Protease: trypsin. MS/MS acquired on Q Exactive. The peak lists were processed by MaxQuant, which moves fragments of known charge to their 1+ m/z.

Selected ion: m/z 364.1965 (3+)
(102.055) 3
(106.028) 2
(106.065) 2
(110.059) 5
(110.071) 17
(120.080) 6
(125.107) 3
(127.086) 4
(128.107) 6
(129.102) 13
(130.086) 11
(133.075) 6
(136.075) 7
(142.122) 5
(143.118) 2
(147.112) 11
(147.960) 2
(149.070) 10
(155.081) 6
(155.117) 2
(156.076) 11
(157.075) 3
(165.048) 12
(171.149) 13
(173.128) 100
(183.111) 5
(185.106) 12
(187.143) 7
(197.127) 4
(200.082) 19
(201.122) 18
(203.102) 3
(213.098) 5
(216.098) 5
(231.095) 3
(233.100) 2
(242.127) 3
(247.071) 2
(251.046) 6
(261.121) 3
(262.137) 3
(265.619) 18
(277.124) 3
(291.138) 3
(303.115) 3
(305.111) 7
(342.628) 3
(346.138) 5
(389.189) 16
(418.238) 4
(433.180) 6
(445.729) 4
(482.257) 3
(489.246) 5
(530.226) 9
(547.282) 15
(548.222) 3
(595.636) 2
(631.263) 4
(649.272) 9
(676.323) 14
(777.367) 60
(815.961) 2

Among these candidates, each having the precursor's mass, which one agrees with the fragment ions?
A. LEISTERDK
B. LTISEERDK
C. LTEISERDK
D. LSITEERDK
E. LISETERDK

Result: D, LSITEERDK. Per candidate, the matched b and y ions number 5 for A, 6 for B, 5 for C, 10 for D and 7 for E.

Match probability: 99%
Fragment ions: {"a2": 173.128, "y6": 777.367, "b2": 201.122, "y6^2": 389.189, "y4": 547.282, "y5": 676.323, "y1-H2O": 129.102, "y1-NH3": 130.086, "y1": 147.112, "b2-H2O": 183.111, "y8^2": 489.246, "y7^2": 445.729, "y3": 418.238, "int(TE-CO)": 203.102, "y2": 262.137, "int(TE)": 231.095, "Imm-E": 102.055}